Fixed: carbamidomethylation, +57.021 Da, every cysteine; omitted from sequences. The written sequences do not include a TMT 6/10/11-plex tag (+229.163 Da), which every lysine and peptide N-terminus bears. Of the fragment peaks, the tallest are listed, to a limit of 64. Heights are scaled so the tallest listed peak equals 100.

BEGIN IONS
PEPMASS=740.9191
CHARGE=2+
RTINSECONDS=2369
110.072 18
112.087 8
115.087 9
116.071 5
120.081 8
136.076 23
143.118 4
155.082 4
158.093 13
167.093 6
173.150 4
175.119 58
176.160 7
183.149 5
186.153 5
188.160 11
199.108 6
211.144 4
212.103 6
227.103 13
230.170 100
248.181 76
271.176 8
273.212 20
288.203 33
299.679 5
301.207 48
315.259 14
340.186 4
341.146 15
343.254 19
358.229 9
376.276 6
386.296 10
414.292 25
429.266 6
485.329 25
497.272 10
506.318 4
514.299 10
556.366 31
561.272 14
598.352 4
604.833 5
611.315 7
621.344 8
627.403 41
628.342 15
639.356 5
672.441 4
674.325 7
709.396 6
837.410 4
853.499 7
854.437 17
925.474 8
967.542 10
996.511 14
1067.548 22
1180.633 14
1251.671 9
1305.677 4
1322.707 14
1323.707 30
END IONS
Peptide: AIAAAPENPELR (prob. 0.99)
Modifications: only the fixed ones
Formula: C62[13C]4H110N17[15N]O20
Theoretical neutral mass: 1479.8248 Da
Error: -0.8 ppm
Observed mass: 1479.824 Da
Peaks accounted for: [(112.087, "immonium R-NH3"), (158.093, "y1-NH3"), (175.119, "y1"), (199.108, "int(PE-CO)"), (212.103, "int(NP)"), (227.103, "int(PE)"), (230.170, "cleaved tag"), (271.176, "y2-NH3"), (273.212, "a1"), (288.203, "y2"), (301.207, "b1"), (340.186, "int(PEL)"), (341.146, "int(PEN)"), (386.296, "a2"), (414.292, "b2"), (485.329, "b3"), (497.272, "y4-NH3"), (514.299, "y4"), (556.366, "b4"), (611.315, "y5-NH3"), (627.403, "b5"), (628.342, "y5"), (837.410, "y7-NH3"), (853.499, "b7"), (854.437, "y7"), (925.474, "y8"), (967.542, "b8"), (996.511, "y9"), (1067.548, "y10"), (1180.633, "y11")]

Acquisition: The specimen is from Synechococcus elongatus PCC 7942 = FACHB-805. Proteomic analysis of a Synechococcus elongatus PCC 7942 strain engineered for inducible sucrose secretion, to see how sucrose export changes the proteome. Samples were TMT-labelled and pooled, so the single run holds several conditions mixed together. The sample: strain: PCC 7942. The digesting enzyme was trypsin. Mass spectrometer: Q Exactive HF.